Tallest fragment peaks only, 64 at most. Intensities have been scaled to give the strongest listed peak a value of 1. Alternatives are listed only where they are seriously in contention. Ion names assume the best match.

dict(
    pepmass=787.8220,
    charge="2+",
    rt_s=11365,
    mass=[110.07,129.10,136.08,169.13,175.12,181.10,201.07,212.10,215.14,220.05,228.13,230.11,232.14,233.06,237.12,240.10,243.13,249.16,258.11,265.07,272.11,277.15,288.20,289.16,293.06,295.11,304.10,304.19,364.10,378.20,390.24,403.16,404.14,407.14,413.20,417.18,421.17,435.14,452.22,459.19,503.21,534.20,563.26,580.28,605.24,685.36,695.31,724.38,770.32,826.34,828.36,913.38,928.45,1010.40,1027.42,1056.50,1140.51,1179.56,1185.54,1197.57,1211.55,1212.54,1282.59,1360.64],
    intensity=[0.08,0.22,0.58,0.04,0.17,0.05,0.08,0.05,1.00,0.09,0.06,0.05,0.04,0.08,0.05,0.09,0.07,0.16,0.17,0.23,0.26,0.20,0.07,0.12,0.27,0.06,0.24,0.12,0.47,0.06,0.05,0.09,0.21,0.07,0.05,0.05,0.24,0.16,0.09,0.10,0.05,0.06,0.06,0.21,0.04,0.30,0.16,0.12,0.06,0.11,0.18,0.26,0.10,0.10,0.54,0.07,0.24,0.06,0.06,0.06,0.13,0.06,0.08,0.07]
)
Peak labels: [(175.12, "y1"), (232.14, "y2"), (289.16, "y3"), (452.22, "y4"), (580.28, "y5"), (695.31, "y6"), (826.34, "y7"), (913.38, "y8"), (1027.42, "y9"), (1140.51, "y10"), (1211.55, "y11"), (1282.59, "y12"), (293.06, "b2"), (364.10, "b3"), (435.14, "b4"), (563.26, "y5-NH3"), (1010.40, "y9-NH3"), (265.07, "a2"), (407.14, "a4"), (228.13, "internal LN"), (233.06, "internal C(cm)A"), (304.10, "internal C(cm)AA"), (417.18, "internal C(cm)AAL"), (136.08, "immonium Y")]
Interpretation: MC(cm)AALNSMDQYGGR
P(correct): 0.99
PTMs: carboxymethylation on C2 | Chemical formula: C62H99N19O23S3 | Theoretical neutral mass: 1573.6323 Da | Error: -1.8 ppm | Explained intensity: 47% | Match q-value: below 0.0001 | Residues whose order the peaks leave open: M1-C2

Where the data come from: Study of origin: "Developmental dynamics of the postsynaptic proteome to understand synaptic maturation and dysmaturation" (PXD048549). The study covers Callithrix jacchus and Mus musculus. Postsynaptic density purified by differential and sucrose gradient centrifugation; reduction, carboxymethylation, desalting, trypsin digestion; nano-LC C18 250 min gradient on Q Exactive HF-X, positive mode, top-10 data-dependent acquisition, label-free quantification. Enzyme used for proteolysis: trypsin. Fragmentation was carried out by HCD, with Q Exactive HF-X as the instrument.